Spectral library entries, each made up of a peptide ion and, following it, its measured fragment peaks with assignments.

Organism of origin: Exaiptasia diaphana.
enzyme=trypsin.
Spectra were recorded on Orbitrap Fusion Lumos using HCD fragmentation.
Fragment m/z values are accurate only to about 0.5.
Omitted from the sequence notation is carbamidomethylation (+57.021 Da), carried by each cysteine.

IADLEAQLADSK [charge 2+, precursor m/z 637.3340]
120.1  512
129.1  920
130.1  418
136.2  650
143.1  269
147.1  430 "y1"
157.1  873 "a2"
159.1  405
171.1  401
173.2  251
175.2  378
183.2  324
185.2  978 "b2"
186.2  399
187.1  540
200.2  304
201.2  454
213.2  328
215.2  327
226.2  277
229.2  365
234.2  567 "y2"
241.2  292
243.2  250
244.1  315
258.2  797
270.2  442
286.2  505
300.2  977 "b3"
301.2  297
329.2  282
341.3  252
349.2  327 "y3"
384.3  253
385.3  273 "a4"
420.4  377 "y4"
429.3  318
454.3  239
504.5  240
533.4  474 "y5"
592.3  275
616.3  263
617.3  414
628.4  281 "p-H2O(2+)"
661.4  244 "y6"
671.4  260
732.5  909 "y7"
733.5  340 "y7 isotope"
774.5  565
775.5  300
861.5  801 "y8"
862.5  339 "y8 isotope"
888.5  297
891.5  714
892.5  310
974.6  386 "y9"
975.6  267 "y9 isotope"
987.5  479
988.6  257
1004.5  391
1089.6  999 "y10"
1090.6  478 "y10 isotope"
1160.7  551 "y11"
1161.6  369 "y11 isotope"
Estimated confidence: 0.99